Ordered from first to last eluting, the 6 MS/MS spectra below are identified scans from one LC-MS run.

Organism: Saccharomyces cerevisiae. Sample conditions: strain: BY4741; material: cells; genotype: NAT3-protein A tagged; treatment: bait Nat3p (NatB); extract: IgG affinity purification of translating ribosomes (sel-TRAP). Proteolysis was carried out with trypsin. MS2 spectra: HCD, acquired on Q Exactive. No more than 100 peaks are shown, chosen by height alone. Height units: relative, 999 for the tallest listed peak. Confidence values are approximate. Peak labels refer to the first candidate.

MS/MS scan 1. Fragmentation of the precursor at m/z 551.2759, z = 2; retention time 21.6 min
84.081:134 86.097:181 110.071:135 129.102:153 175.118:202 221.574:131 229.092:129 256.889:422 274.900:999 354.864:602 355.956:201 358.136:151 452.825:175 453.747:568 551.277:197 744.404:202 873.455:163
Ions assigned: y1 +R = 175.118, y6 = 744.404, y7 +E = 873.455, b2 +NN = 229.092, b3 +E = 358.136, p++ = 551.277, L/I immonium = 86.097, H immonium = 110.071
Peptide: NNEFATLHR (strong, 90%)
Modifications: none
Monoisotopic mass: 1100.5363 Da
Explained intensity: 29%

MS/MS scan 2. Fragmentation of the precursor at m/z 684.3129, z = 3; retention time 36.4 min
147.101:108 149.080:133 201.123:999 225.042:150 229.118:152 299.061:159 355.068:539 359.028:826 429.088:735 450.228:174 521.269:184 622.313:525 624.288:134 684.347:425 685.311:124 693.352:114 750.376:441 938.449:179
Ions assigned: y4 = 450.228, y5 +A = 521.269, y6 +T = 622.313, y7 +A = 693.352, y8 +G = 750.376, y10 +ST = 938.449, b2 +DI = 229.118, a2 = 201.123
Peptide: DISYQQNYTSTGATATSSR (strong, 90%)
Modifications: none
Monoisotopic mass: 2049.9239 Da
Explained intensity: 45%

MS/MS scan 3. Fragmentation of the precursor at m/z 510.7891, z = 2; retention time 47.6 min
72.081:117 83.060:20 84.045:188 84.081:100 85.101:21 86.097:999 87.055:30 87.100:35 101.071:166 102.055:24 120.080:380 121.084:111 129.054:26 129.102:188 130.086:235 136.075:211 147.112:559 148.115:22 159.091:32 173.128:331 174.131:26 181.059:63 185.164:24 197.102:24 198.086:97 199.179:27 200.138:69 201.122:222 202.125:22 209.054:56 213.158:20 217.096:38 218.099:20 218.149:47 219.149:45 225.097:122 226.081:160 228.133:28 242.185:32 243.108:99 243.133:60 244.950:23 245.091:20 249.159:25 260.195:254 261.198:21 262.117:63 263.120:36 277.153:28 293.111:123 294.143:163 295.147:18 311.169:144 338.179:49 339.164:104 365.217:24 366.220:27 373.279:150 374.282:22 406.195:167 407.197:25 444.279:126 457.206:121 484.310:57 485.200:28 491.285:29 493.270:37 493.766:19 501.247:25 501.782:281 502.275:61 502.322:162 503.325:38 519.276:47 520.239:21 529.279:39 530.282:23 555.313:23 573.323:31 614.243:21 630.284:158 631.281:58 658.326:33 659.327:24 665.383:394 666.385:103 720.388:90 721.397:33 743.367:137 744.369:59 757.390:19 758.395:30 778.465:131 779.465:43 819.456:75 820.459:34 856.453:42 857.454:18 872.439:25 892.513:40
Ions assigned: y1 +K = 147.112, y2 +I = 260.195, y3 +L = 373.279, y4 +E = 502.322, y5 +Y = 665.383, y6 +I = 778.465, y7 +N = 892.513, b2 +QN = 243.108, y1-H2O = 129.102, y1-NH3 = 130.086, y2-H2O = 242.185, y4-H2O = 484.310, b2-H2O = 225.097, b2-NH3 = 226.081, b3-H2O = 338.179, b3-NH3 = 339.164, b4-H2O = 501.247, b5-H2O = 630.284, b6-H2O = 743.367, b7-H2O = 856.453, a1 = 101.071, p-H2O++ = 501.782, p-NH3++ = 502.275, internal-NI-CO = 200.138, internal-NI = 228.133, internal-EL = 243.133, internal-IY-CO = 249.159, internal-IY = 277.153, internal-YE = 293.111, internal-IYE = 406.195, internal-IYEL = 519.276, internal-NIYE = 520.239, E-H2O immonium = 84.045, K-NH3 immonium = 84.081, L/I immonium = 86.097, N immonium = 87.055, E immonium = 102.055, Y immonium = 136.075, L/I immonium isotope = 87.100, y1 isotope = 148.115, y2 isotope = 261.198, y3 isotope = 374.282, internal-IYE isotope = 407.197, y4 isotope = 503.325, y5 isotope = 666.385, b6-H2O isotope = 744.369, y6 isotope = 779.465, b7-H2O isotope = 857.454
Peptide: QNIYELIK (very strong, 99%)
Modifications: none
Monoisotopic mass: 1019.5651 Da
Explained intensity: 66%

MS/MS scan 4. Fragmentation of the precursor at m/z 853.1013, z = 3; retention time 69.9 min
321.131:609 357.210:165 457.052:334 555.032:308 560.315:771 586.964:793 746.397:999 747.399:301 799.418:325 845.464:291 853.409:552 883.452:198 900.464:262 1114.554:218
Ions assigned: y4 = 560.315, y5 +W = 746.397, y6 +V = 845.464, b7 = 799.418, b8 +T = 900.464, b10 +VD = 1114.554, y3-NH3 = 357.210, y5 isotope = 747.399
Peptide: KAELDEITVDGLDANQVWWQVK (strong, 90%)
Modifications: none
Monoisotopic mass: 2556.2860 Da
Explained intensity: 54%

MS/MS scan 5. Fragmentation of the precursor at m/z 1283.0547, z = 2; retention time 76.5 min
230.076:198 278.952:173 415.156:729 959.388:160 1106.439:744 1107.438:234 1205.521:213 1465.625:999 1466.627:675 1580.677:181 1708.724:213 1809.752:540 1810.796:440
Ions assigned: y8 = 1106.439, y9 +V = 1205.521, y11 +PY = 1465.625, y13 +EN = 1708.724, y14 +T = 1809.752, b2 +DN = 230.076, b4 +NA = 415.156, y8 isotope = 1107.438, y11 isotope = 1466.627
Peptide: DNNAIDITENPYVFDDEDFYR (strong, 90%)
Modifications: none
Monoisotopic mass: 2564.0979 Da
Explained intensity: 83%

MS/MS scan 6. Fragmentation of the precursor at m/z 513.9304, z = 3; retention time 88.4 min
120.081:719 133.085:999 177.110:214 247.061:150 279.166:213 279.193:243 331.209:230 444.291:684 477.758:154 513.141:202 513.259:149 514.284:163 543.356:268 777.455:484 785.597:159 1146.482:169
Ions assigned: y3 +GVR = 331.209, y4 +L = 444.291, y5 +V = 543.356, y7 +SF = 777.455, F immonium = 120.081
Peptide: SNMMDAISFVLGVR (strong, 90%)
Modifications: none
Monoisotopic mass: 1538.7585 Da
Explained intensity: 46%